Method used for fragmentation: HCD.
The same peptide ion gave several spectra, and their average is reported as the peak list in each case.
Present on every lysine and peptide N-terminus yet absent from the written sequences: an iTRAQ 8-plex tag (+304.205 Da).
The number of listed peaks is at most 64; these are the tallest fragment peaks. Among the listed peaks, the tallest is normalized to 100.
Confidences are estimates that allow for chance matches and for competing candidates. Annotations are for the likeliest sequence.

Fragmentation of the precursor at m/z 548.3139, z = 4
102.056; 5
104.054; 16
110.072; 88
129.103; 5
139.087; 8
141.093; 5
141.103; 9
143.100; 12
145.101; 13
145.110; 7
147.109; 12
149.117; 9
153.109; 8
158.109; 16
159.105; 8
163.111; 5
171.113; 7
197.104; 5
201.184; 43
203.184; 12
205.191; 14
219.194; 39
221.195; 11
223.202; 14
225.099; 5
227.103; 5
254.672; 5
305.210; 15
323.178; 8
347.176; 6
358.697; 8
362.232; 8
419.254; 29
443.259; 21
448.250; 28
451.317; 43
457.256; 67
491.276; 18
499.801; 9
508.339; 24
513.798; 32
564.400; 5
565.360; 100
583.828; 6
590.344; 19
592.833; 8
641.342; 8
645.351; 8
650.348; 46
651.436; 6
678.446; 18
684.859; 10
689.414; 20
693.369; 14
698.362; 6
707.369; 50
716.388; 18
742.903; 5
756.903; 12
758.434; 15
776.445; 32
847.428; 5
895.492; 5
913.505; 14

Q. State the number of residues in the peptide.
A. 16 residues.

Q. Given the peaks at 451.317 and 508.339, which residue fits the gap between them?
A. The peaks are 57.022 apart, matching glycine (G) with residue mass 57.021.

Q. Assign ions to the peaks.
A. {"102.056": "Imm-E", "110.072": "Imm-H", "171.113": "LG internal", "197.104": "SH-CO internal", "225.099": "SH internal", "254.672": "y2²⁺", "305.210": "intact tag", "362.232": "b1", "448.250": "b6-H2O²⁺", "451.317": "y1", "457.256": "b6²⁺", "491.276": "b2", "508.339": "y2", "513.798": "b7²⁺", "565.360": "y3", "583.828": "b9-H2O²⁺", "590.344": "b3", "592.833": "b9²⁺", "641.342": "b10-H2O²⁺", "650.348": "b10²⁺", "678.446": "y4", "689.414": "b4", "698.362": "b11-H2O²⁺", "707.369": "b11²⁺", "742.903": "y12-NH3²⁺", "756.903": "b12²⁺", "758.434": "b5-H2O", "776.445": "b5", "895.492": "b6-H2O", "913.505": "b6"}

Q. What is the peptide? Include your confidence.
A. GEVVSHIASDNVLGGK
Certainty: confident

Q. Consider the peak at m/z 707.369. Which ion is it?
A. Peak at m/z 707.369, assigned b11²⁺: the first 11 residues (GEVVSHIASDN), charge 2+.

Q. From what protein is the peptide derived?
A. Ribose import binding protein RbsB (rbsB, P02925), residues 120 to 135.

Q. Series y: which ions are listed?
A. y1, y2, y3 and y4.